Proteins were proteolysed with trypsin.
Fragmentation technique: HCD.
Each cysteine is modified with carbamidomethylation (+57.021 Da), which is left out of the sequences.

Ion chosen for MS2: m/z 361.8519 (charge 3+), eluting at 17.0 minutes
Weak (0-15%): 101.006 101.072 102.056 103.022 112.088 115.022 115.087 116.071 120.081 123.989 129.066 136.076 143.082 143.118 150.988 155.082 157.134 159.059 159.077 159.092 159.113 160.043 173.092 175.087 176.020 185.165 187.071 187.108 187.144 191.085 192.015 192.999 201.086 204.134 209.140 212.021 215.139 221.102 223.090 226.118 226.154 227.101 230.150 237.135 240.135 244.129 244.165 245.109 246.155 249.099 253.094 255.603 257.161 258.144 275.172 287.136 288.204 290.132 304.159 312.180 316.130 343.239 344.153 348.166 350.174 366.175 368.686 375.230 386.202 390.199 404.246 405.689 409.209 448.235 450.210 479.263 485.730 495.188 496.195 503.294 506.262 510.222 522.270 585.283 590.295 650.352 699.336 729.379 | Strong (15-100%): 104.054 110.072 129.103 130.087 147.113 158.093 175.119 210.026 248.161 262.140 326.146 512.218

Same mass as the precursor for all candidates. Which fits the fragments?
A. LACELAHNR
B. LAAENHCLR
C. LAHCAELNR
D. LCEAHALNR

Best fit: B
Matching b and y ions: 3 for A, 7 for B, 3 for C and 2 for D.

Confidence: 0.99
Fragment matches: 102.056 is immonium E; 110.072 is immonium H; 112.088 is immonium R-NH3; 157.134 is a2; 158.093 is y1-NH3; 175.119 is y1; 288.204 is y2; 350.174 is y5++; 405.689 is y6-H2O++; 448.235 is y3; 450.210 is y7++; 485.730 is y8++; 699.336 is y5